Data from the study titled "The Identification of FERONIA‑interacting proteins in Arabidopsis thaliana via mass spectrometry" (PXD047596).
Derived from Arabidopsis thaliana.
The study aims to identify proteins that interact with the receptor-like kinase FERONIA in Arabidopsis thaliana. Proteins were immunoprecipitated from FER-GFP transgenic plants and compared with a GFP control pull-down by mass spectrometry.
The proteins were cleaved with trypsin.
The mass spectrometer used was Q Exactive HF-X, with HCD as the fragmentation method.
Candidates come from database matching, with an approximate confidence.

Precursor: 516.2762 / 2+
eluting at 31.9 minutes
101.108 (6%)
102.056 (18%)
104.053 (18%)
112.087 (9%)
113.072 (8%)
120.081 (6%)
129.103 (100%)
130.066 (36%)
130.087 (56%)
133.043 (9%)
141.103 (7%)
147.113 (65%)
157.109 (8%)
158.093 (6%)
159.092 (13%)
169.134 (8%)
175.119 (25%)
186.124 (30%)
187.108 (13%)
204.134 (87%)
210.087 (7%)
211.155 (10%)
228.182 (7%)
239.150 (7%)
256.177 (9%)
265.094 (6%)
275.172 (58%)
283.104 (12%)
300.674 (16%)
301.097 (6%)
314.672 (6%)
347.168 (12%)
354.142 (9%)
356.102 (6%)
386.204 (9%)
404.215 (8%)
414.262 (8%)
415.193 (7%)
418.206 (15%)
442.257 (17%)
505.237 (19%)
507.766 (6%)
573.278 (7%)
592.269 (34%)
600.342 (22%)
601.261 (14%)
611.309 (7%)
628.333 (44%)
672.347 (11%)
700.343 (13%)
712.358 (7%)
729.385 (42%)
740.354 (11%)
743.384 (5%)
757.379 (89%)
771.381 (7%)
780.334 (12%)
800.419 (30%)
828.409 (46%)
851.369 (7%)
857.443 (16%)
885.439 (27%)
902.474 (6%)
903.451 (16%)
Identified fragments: 101.108 is Imm-K, 102.056 is Imm-E, 112.087 is Imm-R-17, 129.103 is y1-18, 130.087 is y1-17, 147.113 is y1, 159.092 is Imm-W, 186.124 is y2-18, 187.108 is y2-17, 204.134 is y2, 228.182 is a2, 239.150 is b2-17, 256.177 is b2, 275.172 is y3, 314.672 is b4^2+, 386.204 is y4-18, 404.215 is y4, 414.262 is a3, 442.257 is b3, 507.766 is parent-17^2+, 600.342 is a4, 611.309 is b4-17, 628.333 is b4, 729.385 is a5, 740.354 is b5-17, 757.379 is b5, 800.419 is a6, 828.409 is b6, 857.443 is a7, 885.439 is b7
Best match: RVWWEAGK [0.99]
Precursor mass error: +2.9 ppm; Explained intensity: 69%; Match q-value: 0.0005; Observed mass: 1030.538 Da